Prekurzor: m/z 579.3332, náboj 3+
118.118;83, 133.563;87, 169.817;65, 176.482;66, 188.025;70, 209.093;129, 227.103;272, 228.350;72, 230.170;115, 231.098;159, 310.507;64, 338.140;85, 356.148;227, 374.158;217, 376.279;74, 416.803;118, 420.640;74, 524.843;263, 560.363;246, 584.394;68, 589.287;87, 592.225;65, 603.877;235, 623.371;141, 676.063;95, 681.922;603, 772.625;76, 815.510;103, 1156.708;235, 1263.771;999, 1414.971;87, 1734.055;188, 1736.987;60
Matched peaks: 1263.771 y8 | 681.922 y9++ | 227.103 b2-H2O | 524.843 y5++ | 560.363 y6++ | 603.877 y7++ | 356.148 b3-H2O | 374.158 b3 | 231.098 internal TE | 416.803 y3++ | 230.170 intact tag | 376.279 y1
Peptide matches:
1. [+42.0106]-TTEVGSASEVK[+229.1629]K[+229.1629]: very high
PTMs: acetylation on the N-terminus, a TMT 6/10/11-plex tag on K11 and a TMT 6/10/11-plex tag on K12 | Calculated monoisotopic mass: 1734.9769 Da | Precursor mass error: +0.5 ppm | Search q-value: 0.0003 | Species: Mus musculus

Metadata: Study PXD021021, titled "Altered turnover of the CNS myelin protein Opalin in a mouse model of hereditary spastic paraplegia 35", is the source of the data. organism=Mus musculus. Experimental condition: material: brain myelin; mixed conditions: wild type and FA2H knockout at 6, 13 and 17 months. Proteolysis: trypsin. Instrument | LTQ Orbitrap Velos. Charge deconvolution was applied to those fragments whose charge was readable.